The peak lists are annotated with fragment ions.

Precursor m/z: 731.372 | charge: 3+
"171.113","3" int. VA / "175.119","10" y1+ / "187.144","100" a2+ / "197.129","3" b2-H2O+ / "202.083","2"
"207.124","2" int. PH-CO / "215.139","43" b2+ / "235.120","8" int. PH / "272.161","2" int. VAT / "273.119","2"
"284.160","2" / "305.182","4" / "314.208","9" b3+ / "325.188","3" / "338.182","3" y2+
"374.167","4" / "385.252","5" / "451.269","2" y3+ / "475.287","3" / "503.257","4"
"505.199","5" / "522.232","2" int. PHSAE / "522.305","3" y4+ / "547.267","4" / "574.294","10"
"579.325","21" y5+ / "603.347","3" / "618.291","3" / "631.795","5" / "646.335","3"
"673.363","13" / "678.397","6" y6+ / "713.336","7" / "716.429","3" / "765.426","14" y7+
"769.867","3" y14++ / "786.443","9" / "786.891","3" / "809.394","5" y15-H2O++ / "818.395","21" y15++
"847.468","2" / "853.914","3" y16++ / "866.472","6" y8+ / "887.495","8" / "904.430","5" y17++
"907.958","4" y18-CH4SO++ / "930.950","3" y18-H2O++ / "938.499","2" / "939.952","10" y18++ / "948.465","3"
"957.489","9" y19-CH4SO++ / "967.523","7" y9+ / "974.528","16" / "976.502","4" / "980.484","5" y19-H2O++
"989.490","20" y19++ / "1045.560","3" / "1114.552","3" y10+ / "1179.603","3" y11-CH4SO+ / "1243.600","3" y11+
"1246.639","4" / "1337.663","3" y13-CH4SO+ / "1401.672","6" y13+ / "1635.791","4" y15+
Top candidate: TIVATAPHSAEM[+15.9949]TTSVGAIYR
ID confidence: very strong, 99%
Not ruled out: nothing close
Modifications: oxidation on M12
Calculated mass: 2191.0943 Da
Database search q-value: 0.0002
Neutral mass: 2191.094 Da
Likely interfering peptide: NDQQEMLQGIASK, charge 2, m/z 731.35; its peaks: 305.182 [y3+], 475.287 [y5+], 603.347 [y6+], 716.429 [y7+], 847.468 [y8+]

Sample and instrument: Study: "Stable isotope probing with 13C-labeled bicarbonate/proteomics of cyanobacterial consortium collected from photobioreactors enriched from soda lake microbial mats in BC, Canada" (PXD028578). The origin of the sample is Phormidium sp. OSCR. Cell pellets lysed in SDT buffer with bead beating and heating; FASP tryptic digestion; nanoLC on 50 cm PepMap C18 column, 260 min gradient, Q Exactive Plus Orbitrap; 13C/12C of peptides by Calis-p. Sample details: material: cell pellet; treatment: 13C-bicarbonate (2% 13C); setting: stirred photobioreactor, 16:8 h light:dark. Proteolytic enzyme: trypsin. Precursors were fragmented using HCD.